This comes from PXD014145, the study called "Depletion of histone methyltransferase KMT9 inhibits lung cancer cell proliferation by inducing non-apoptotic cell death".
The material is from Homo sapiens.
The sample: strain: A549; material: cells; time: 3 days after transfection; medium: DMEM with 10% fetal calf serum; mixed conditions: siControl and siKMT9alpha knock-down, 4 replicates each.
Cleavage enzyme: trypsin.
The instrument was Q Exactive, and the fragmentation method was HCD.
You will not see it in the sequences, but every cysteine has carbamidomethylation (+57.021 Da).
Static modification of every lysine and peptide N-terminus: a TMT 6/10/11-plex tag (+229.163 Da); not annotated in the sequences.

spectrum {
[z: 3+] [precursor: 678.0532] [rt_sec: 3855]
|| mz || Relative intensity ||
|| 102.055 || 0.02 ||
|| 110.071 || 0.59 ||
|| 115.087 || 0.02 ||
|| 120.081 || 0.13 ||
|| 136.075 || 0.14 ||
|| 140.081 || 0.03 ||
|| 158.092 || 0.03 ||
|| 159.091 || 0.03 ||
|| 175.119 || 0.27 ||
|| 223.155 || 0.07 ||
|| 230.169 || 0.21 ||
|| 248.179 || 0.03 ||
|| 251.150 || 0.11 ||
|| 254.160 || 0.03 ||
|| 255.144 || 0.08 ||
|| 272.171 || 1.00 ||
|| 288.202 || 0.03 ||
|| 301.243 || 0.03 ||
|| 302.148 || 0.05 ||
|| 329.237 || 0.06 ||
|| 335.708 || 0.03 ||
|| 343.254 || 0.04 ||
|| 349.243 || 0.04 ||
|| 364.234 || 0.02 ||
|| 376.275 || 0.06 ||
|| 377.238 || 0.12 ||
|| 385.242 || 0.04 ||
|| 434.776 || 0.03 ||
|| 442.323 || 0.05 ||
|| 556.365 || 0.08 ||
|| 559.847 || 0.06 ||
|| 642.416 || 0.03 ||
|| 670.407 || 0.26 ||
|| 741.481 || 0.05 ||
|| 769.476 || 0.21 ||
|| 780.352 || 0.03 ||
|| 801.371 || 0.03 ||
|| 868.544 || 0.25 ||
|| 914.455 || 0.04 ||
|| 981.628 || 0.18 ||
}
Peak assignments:
175.119 y1 +R
272.171 y2 +P
801.371 y7
914.455 y8 +L
329.237 b1 +V
442.323 b2 +L
556.365 b3 +N
670.407 b4 +N
769.476 b5 +V
868.544 b6 +V
981.628 b7 +I
559.847 b8 2+ +H
158.092 y1-NH3
254.160 y2-H2O
255.144 y2-NH3
301.243 a1
642.416 a4
741.481 a5
223.155 internal IH-CO
251.150 internal IH
364.234 internal IHL
102.055 immonium E
110.071 immonium H
230.169 tag ion
Best hit: VLNNVVIHLLGDEDPR, probability 0.99
Mods: only the fixed ones | Molecular formula: C87[13C]4H151N24[15N]O27 | Calculated mass: 2031.1316 Da | Share of listed intensity explained: 81% | Cleavages seen: 11 of 15 | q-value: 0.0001 | Organism: Homo sapiens | Neutral mass: 2031.138 Da